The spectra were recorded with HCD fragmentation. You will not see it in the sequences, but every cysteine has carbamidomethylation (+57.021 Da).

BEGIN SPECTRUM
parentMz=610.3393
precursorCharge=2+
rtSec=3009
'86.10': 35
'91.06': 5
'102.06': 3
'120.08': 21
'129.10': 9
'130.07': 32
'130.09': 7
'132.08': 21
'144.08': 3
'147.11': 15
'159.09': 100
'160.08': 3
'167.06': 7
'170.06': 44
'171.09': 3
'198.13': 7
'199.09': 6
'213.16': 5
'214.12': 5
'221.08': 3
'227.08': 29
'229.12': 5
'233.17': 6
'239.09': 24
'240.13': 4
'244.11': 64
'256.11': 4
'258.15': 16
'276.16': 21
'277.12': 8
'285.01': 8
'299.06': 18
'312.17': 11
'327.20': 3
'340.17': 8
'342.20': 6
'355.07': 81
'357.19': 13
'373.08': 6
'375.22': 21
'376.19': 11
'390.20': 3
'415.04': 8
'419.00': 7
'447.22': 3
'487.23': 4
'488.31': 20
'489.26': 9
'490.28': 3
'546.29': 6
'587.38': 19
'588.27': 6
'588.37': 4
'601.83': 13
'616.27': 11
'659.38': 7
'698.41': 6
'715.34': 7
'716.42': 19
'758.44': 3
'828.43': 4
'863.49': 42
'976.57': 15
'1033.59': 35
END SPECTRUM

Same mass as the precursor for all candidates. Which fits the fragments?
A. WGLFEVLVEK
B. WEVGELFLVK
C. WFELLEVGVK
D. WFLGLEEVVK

A.

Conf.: 0.99
Peaks accounted for:
m/z 159.09: W immonium
m/z 244.11: b2
m/z 863.49: y7
m/z 1033.59: y9
m/z 86.10: L/I immonium
m/z 120.08: F immonium
m/z 375.22: y3
m/z 276.16: y2
m/z 488.31: y4
m/z 716.42: y6
m/z 587.38: y5
m/z 258.15: y2-H2O
m/z 976.57: y8
m/z 147.11: y1
m/z 601.83: p-NH3 2+
m/z 357.19: b3
m/z 376.19: internal FEV
m/z 129.10: y1-H2O
m/z 277.12: internal FE
m/z 130.09: y1-NH3
m/z 342.20: internal EVL
m/z 698.41: y6-H2O
m/z 213.16: internal VL
m/z 229.12: internal EV
m/z 390.20: internal LFE
m/z 447.22: internal GLFE
m/z 102.06: E immonium